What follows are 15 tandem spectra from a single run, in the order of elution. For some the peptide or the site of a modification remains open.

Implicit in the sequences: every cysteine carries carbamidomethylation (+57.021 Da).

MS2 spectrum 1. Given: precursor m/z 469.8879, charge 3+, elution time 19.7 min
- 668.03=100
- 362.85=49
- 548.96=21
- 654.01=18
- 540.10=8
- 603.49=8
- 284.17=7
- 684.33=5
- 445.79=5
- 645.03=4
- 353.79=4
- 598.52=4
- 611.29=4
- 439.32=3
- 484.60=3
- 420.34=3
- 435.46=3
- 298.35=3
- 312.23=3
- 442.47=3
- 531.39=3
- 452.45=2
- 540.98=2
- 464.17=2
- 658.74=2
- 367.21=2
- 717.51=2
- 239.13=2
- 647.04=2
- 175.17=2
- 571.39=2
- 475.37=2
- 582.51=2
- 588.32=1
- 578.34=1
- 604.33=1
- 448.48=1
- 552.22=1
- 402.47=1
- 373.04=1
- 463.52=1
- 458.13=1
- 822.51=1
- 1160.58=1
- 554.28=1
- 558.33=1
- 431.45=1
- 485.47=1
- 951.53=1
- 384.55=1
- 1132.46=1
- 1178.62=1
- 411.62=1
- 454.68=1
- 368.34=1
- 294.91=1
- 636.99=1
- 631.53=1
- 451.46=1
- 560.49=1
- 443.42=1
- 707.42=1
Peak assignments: -
Ranking: not identified

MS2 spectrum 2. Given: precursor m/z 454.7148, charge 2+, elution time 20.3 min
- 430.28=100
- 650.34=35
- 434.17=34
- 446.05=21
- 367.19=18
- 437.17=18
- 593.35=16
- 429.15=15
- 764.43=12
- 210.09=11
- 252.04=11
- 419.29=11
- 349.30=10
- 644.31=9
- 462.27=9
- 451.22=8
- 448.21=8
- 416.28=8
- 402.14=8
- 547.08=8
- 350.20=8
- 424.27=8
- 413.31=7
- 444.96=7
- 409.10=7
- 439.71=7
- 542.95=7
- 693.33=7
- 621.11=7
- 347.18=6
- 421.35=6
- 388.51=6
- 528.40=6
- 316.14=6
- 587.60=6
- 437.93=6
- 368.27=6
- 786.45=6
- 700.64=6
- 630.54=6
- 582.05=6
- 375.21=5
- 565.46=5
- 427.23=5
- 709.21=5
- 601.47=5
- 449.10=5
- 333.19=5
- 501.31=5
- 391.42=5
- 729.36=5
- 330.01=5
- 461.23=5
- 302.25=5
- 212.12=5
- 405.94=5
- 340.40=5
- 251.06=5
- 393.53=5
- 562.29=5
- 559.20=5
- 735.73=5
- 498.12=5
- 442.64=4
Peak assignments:
mz,ion
333.19,y3 +SAR
430.28,y4 +P
593.35,y5 +Y
650.34,y6 +G
764.43,y7 +N
461.23,b5-H2O
462.27,b5-NH3
559.20,b6-NH3
451.22,a5
446.05,prec-H2O++
Ranking: {"SGNGYPSAR": 0.90}

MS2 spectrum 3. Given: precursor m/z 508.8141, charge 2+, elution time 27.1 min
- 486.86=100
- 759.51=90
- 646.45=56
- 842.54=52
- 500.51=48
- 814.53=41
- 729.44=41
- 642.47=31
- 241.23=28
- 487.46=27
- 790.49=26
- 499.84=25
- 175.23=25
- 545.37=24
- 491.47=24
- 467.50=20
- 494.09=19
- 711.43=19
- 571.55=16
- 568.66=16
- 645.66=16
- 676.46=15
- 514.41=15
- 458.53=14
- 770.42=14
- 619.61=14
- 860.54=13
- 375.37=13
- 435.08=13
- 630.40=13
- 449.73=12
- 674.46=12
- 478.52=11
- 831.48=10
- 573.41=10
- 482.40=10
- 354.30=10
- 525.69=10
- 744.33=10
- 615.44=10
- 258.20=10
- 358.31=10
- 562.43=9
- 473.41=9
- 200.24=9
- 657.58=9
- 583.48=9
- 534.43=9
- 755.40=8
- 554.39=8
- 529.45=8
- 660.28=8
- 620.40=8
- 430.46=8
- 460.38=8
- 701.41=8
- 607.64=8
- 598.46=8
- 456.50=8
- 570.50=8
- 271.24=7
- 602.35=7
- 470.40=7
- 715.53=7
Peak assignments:
mz,ion
175.23,y1 +R
375.37,y3 +SL
545.37,y5 +GI
646.45,y6 +T
759.51,y7 +I
458.53,y8++ +R
258.20,b2 +TR
529.45,b5 +ITG
642.47,b6 +I
729.44,b7 +S
842.54,b8 +L
271.24,y2-NH3
470.40,y4-H2O
241.23,b2-NH3
354.30,b3-NH3
711.43,b7-H2O
701.41,a7
499.84,prec-H2O++
Ranking: {"TRITGISLR": 0.98}

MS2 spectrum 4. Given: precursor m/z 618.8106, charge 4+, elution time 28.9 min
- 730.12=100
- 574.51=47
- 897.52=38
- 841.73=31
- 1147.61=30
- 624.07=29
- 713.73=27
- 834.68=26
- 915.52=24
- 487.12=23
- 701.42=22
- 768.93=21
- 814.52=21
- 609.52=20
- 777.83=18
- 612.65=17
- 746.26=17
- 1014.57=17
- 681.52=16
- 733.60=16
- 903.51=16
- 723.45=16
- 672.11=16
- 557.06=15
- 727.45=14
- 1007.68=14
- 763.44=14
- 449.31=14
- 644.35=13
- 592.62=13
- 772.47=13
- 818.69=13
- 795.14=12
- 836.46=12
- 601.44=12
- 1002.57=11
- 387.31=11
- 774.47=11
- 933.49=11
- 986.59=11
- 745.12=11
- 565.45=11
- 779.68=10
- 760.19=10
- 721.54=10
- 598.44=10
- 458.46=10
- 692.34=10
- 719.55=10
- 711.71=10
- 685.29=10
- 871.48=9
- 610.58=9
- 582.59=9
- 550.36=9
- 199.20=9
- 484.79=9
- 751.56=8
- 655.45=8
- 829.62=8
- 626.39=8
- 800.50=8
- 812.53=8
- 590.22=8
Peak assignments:
mz,ion
626.39,y6
763.44,y7 +H
1147.61,y11
574.51,y11++
624.07,y12++ +V
681.52,y13++ +D
730.12,y14++ +P
779.68,y15++ +V
644.35,b6
701.42,b7 +G
814.52,b8 +L
915.52,b9 +T
458.46,b9++
1014.57,b10 +V
897.52,b9-H2O
986.59,a10
Ranking: {"RSGEVDGLTVPDVPDATHGVGHTR": 0.99}

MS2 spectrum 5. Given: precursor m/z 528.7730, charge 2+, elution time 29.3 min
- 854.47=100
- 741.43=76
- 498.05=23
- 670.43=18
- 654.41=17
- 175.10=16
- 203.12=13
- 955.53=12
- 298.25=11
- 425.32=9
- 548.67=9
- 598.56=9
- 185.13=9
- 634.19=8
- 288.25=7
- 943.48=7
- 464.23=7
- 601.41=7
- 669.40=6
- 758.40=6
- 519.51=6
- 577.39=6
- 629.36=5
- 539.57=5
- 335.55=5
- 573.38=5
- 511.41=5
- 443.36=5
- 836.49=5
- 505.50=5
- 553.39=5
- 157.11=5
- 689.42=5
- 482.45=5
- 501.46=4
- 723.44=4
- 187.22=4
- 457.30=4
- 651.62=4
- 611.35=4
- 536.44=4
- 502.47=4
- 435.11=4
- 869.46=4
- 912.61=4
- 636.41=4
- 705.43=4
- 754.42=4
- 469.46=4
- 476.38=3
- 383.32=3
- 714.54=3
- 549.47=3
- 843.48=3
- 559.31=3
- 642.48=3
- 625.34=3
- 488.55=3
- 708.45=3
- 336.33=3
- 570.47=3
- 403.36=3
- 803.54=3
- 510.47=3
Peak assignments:
mz,ion
425.32,y3 +FMK
553.39,y4 +Q
654.41,y5 +T
741.43,y6 +S
854.47,y7 +L
955.53,y8 +T
203.12,b2 +TT
403.36,b4 +LS
636.41,y5-H2O
723.44,y6-H2O
836.49,y7-H2O
185.13,b2-H2O
298.25,b3-H2O
175.10,a2
288.25,a3
Ranking: {"TTLSTQFMK": 0.98}

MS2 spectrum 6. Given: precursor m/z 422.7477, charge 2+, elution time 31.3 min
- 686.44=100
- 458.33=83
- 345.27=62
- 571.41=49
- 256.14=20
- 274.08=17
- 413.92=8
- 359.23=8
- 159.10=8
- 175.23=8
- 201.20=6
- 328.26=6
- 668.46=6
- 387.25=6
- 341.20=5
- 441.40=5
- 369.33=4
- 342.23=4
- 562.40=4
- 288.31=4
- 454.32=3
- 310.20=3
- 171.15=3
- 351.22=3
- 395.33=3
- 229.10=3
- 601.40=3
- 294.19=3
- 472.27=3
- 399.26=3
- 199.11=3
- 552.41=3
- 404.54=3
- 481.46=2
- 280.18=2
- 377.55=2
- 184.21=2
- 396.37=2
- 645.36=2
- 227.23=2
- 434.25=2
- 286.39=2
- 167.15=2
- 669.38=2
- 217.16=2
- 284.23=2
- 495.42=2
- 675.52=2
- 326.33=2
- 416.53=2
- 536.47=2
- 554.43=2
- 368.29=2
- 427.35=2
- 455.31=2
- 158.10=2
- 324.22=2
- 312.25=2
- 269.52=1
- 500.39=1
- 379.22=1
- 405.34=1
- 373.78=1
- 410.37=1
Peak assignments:
mz,ion
175.23,y1 +R
288.31,y2 +I
345.27,y3 +G
458.33,y4 +L
571.41,y5 +L
686.44,y6 +D
159.10,b2 +GT
274.08,b3 +D
387.25,b4 +L
328.26,y3-NH3
441.40,y4-NH3
668.46,y6-H2O
256.14,b3-H2O
359.23,a4
472.27,a5
Ranking: {"GTDLLGIR": 0.90}

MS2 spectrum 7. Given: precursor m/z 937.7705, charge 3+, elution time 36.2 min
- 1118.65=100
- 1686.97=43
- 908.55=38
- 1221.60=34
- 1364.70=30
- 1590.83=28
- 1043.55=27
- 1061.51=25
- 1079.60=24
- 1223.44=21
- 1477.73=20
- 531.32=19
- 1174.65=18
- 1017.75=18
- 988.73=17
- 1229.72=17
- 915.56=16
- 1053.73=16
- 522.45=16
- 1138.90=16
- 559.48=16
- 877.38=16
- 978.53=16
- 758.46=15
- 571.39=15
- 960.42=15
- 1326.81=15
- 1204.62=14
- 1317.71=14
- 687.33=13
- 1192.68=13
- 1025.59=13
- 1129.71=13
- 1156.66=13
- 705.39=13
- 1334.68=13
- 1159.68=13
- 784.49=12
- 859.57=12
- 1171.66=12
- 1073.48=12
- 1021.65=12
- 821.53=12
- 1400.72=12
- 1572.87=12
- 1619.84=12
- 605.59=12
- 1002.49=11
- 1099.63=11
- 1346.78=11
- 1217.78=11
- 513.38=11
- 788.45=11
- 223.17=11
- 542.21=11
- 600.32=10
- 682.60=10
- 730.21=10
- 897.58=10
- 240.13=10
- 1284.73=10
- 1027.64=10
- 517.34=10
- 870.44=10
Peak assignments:
mz,ion
1221.60,y10
1334.68,y11 +I
1619.84,y14 +GDL
531.32,b5
877.38,b9
978.53,b10 +T
1079.60,b11 +T
1192.68,b12 +I
1364.70,b14 +GD
1477.73,b15 +L
1590.83,b16 +I
988.73,b19++ +KEQ
908.55,y16-H2O++
240.13,b2-H2O
513.38,b5-H2O
600.32,b6-H2O
788.45,b8-H2O
960.42,b10-H2O
1061.51,b11-H2O
1174.65,b12-H2O
1572.87,b16-H2O
915.56,b18-H2O++
687.33,b7-H2O or y6-H2O
705.39,y6 or b7
Ranking: {"EKADSSSTATTIGDLIKEQMQQNDNS": 0.90}

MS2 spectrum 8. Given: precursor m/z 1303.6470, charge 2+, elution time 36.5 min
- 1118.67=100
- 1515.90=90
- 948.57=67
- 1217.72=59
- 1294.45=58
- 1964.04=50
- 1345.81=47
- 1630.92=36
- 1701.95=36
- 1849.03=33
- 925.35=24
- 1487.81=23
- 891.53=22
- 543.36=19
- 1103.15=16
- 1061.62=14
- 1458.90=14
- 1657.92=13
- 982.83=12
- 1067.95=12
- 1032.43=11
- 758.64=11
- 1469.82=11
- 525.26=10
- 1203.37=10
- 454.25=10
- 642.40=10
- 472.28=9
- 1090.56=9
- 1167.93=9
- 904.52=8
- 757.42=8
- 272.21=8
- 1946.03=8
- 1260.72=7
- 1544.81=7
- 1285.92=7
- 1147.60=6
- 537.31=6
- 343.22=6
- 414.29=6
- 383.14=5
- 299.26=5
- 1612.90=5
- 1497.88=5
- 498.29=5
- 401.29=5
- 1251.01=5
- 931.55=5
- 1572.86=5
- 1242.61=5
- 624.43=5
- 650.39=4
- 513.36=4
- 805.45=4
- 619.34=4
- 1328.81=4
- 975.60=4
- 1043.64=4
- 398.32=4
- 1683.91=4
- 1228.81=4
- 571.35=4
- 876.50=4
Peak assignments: -
Ranking: none found

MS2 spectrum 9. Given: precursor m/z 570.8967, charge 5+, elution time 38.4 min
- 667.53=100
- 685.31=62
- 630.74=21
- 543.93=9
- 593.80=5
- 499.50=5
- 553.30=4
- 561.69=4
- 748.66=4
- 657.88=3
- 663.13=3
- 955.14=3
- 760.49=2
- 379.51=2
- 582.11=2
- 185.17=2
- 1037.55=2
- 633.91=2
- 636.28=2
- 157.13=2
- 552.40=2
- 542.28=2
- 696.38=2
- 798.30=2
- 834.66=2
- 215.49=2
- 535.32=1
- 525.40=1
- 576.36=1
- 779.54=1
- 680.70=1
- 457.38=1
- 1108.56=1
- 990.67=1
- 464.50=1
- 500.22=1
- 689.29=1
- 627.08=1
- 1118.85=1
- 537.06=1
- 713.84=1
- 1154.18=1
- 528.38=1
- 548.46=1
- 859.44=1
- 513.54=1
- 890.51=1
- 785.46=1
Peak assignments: -
Ranking: unassigned

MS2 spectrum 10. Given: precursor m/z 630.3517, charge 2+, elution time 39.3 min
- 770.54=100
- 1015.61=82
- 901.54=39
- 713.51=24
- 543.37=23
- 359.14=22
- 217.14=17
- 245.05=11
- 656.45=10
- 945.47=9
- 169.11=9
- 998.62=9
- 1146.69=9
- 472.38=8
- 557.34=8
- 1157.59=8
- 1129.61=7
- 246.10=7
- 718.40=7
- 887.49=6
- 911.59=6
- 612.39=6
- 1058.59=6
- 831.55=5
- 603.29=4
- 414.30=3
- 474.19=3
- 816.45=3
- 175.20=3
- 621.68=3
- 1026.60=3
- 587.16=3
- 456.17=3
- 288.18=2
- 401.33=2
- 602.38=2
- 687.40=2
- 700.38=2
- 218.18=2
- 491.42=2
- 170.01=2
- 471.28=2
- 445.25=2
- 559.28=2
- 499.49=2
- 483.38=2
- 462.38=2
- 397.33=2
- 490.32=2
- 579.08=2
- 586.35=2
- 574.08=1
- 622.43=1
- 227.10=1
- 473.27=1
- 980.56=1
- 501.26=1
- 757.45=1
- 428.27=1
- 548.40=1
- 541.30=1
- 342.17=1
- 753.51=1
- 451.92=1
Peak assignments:
mz,ion
175.20,y1 +R
901.54,y9
1015.61,y10 +N
1146.69,y11 +M
245.05,b2 +LM
359.14,b3 +N
472.38,b4 +L
770.54,b8
288.18,y2-H2O
401.33,y3-H2O
543.37,y5-H2O
656.45,y6-H2O
713.51,y7-H2O
998.62,y10-NH3
1129.61,y11-NH3
217.14,a2
Ranking: {"LMNLGGIAAIMR": 0.95}

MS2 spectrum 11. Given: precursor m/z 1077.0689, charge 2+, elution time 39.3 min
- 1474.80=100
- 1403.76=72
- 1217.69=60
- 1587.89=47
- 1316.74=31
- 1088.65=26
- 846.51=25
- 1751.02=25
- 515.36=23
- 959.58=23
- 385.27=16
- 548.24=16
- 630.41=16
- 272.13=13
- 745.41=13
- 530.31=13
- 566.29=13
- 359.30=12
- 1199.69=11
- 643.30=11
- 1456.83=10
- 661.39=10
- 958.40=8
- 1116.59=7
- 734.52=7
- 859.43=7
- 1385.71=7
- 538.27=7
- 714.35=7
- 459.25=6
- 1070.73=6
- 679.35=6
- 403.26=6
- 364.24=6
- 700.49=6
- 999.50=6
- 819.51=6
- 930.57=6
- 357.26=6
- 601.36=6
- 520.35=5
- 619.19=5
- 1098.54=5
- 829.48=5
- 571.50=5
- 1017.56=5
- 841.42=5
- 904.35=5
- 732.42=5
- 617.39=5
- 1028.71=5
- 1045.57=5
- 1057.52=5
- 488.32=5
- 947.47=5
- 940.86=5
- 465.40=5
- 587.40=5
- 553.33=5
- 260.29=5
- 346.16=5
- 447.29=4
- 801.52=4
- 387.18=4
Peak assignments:
mz,ion
260.29,y2 +IK
359.30,y3 +V
515.36,y5 +GV
630.41,y6 +D
745.41,y7 +D
846.51,y8 +T
959.58,y9 +I
1088.65,y10 +E
1217.69,y11 +E
1316.74,y12 +V
1403.76,y13 +S
1474.80,y14 +A
1587.89,y15 +I
1751.02,y16 +Y
403.26,b4
566.29,b5 +Y
679.35,b6 +I
829.48,y8-NH3
1070.73,y10-H2O
1199.69,y11-H2O
1385.71,y13-H2O
1456.83,y14-H2O
1017.56,y19-H2O++
272.13,b3-H2O
385.27,b4-H2O
548.24,b5-H2O
661.39,b6-H2O
732.42,b7-H2O
819.51,b8-H2O
538.27,a5
Ranking: {"TTSLYIASVEEITDDGVVIK": 0.99}

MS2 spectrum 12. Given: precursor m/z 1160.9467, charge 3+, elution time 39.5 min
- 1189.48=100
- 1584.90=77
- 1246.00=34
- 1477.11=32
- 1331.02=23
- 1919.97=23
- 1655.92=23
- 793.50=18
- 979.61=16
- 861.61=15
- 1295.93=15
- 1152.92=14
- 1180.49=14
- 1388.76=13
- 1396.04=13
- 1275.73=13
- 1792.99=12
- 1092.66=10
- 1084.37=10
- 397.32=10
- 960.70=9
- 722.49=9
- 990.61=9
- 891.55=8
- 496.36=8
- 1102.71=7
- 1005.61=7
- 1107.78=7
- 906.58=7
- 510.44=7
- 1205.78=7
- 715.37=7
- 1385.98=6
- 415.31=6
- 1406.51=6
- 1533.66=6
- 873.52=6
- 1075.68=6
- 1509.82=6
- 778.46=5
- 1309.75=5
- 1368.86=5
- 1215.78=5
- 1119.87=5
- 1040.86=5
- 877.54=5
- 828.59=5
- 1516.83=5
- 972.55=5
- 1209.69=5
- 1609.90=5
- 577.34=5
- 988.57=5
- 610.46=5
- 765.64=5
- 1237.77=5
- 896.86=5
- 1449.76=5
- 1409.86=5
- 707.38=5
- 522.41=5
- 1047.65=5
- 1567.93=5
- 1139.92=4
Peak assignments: -
Ranking: no confident match

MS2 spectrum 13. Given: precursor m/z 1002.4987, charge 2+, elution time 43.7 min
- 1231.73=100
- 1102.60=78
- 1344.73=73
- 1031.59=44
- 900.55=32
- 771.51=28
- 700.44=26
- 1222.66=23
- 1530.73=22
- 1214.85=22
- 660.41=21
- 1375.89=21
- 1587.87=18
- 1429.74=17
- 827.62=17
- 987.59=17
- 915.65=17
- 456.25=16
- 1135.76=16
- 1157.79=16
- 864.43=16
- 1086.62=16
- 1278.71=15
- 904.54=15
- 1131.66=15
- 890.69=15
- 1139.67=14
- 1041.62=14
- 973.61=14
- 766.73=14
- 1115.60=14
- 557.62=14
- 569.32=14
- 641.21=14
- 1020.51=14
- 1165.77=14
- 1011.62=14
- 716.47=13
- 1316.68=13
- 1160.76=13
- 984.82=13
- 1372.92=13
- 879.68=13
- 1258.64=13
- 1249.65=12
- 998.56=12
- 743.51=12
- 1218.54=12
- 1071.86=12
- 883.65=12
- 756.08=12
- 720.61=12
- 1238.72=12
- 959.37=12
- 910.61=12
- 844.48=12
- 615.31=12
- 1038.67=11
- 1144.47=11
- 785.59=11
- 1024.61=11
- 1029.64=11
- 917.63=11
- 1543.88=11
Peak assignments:
mz,ion
716.47,y6
973.61,y9 +SGL
1086.62,y10 +L
1344.73,y12 +EE
1587.87,y15 +VSG
660.41,b7
1031.59,b10 +EEL
915.65,b18++
569.32,y5-H2O
Ranking: {"TAEDVSGEELSGLEKNVAR": 0.25}

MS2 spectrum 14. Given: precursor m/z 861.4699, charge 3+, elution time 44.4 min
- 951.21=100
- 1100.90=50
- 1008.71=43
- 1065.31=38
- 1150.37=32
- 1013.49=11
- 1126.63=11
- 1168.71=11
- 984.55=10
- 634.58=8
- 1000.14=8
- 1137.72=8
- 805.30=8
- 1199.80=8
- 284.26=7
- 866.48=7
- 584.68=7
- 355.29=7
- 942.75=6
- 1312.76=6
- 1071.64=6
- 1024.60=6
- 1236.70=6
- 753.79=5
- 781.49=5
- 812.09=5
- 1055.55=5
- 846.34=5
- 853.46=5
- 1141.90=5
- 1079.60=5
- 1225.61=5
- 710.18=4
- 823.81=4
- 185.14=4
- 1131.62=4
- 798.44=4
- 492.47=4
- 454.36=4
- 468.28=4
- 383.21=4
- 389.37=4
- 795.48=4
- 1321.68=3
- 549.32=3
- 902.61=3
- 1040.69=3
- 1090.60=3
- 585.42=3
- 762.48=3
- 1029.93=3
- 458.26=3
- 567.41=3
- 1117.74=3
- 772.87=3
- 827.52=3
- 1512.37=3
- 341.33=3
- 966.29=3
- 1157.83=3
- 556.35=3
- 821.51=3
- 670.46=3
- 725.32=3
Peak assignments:
mz,ion
389.37,y3 +LTR
781.49,y14++
902.61,y16++ +IE
951.21,y17++ +P
634.58,y17+++
1008.71,y18++ +D
1065.31,y19++ +I
1100.90,y20++ +A
1150.37,y21++ +V
1199.80,y22++ +V
185.14,b2 +LA
284.26,b3 +V
383.21,b4 +V
454.36,b5 +A
567.41,b6 +I
549.32,b6-H2O
Ranking: {"LAVVAIDPIEMANSLASIRNDLTR": 0.90}

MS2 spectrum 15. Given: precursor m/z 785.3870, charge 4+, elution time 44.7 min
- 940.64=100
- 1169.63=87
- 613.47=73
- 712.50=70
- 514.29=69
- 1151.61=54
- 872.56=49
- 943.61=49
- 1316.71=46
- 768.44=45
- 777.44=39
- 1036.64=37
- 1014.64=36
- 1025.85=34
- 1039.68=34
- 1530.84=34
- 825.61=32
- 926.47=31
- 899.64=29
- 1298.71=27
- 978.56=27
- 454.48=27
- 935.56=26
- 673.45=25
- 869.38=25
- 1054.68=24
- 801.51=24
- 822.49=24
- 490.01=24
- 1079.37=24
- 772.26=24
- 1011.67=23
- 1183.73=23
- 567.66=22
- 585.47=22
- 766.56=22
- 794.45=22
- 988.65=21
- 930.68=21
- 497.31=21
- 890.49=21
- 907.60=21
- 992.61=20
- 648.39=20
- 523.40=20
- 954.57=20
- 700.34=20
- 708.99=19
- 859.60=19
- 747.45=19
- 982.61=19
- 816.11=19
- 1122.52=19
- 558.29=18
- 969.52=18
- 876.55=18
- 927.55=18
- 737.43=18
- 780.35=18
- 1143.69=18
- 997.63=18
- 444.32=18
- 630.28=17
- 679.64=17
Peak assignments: -
Ranking: not identified

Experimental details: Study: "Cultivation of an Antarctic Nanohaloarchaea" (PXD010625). Experimental condition: run type: fraction series; organism: Candidatus Nanohaloarchaeum antarcticus with Halorubrum lacusprofundi (enrichment co-culture); material: cells (whole cell protein extract); extract: SDS-PAGE gel slice, in-gel trypsin digest; fraction: gel slice 52-95 kDa. The protease here was trypsin. The spectra were recorded on Orbitrap Fusion Lumos. Fragment m/z values are accurate only to about 0.5.